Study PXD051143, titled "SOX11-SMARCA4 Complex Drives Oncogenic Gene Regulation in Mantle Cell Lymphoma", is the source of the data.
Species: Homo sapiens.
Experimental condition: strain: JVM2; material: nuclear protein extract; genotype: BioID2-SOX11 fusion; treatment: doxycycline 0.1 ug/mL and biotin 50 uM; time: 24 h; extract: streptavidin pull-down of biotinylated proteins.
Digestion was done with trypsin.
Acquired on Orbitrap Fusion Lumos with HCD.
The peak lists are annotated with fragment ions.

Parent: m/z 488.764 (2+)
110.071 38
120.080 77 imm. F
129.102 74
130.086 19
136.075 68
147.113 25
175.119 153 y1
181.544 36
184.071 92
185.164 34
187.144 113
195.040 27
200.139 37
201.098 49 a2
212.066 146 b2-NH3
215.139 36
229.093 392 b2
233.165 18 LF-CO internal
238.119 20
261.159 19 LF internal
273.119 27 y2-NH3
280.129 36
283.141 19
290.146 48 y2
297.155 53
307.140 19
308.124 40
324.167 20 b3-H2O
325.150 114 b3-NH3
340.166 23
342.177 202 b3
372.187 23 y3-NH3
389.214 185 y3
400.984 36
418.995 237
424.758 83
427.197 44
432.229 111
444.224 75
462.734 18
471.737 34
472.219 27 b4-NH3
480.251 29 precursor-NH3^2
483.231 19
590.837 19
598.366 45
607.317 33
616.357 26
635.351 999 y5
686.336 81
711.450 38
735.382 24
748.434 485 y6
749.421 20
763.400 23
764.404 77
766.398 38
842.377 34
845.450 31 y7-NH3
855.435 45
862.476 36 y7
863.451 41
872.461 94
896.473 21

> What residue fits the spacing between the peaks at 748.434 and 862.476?
Measured gap 114.042 versus residue mass 114.043: a match to asparagine (N).

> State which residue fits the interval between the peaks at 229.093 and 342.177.
Measured gap 113.084 versus residue mass 113.084: a match to leucine or isoleucine (L/I).

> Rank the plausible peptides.
- NNLFVVDR 99%

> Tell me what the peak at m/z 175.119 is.
The ion y1 accounts for m/z 175.119: the last residue (R), charge 1+.

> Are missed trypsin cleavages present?
It has none.

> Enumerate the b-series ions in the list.
b2 and b3.